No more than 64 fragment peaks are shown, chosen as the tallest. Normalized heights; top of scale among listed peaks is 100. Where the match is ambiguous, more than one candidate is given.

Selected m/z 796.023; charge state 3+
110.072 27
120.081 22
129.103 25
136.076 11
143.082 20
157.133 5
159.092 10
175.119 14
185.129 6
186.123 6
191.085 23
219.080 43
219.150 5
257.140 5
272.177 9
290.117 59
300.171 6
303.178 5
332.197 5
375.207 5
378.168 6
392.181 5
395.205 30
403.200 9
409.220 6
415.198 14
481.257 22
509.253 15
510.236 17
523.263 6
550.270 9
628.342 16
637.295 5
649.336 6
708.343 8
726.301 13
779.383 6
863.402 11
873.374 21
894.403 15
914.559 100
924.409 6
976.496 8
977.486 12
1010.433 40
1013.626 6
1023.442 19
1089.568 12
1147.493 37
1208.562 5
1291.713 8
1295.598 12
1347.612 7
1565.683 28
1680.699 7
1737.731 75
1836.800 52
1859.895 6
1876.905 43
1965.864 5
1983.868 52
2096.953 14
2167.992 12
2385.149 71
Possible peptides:
  SMALFVGDSMSIHHFTDDYGR [near certain, 99%]
Modified residues: none
Formula: C104H152N28O33S2
Intensity explained: 55%
Cleavages seen: 15 of 20
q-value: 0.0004
From protein: Amidinotransferase (Tb04.2L9.440, Q581V1)
Position in protein: 80-100
Protein's organism: Trypanosoma brucei
Order not fixed by the main ion series: S1-M2, S9-M10, S11-I12, T16-D17, Y19-G20
What each peak is: y1+ (175.12), y3+ (395.21), y4+ (510.24), y6+ (726.30), y7+ (873.37), y8+ (1010.43), y9+ (1147.49), y11+ (1347.61), y13+ (1565.68), y14+ (1680.70), y15+ (1737.73), y16+ (1836.80), y17+ (1983.87), y18+ (2096.95), y19+ (2167.99), b2+ (219.08), b3+ (290.12), b4+ (403.20), b5+ (550.27), b6+ (649.34), y17-H2O+ (1965.86), a2+ (191.09), a4+ (375.21), AL-CO internal (157.13), AL internal (185.13), ALF internal (332.20), immonium H (110.07), immonium F (120.08), immonium Y (136.08)

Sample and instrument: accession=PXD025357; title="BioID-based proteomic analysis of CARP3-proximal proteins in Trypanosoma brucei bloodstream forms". The sample comes from Trypanosoma brucei. Recorded for this sample: material: cells; time: bloodstream form. Proteins were digested with trypsin. Data acquired on Q Exactive. Fragments with a clear isotope pattern were recalculated as singly charged ions.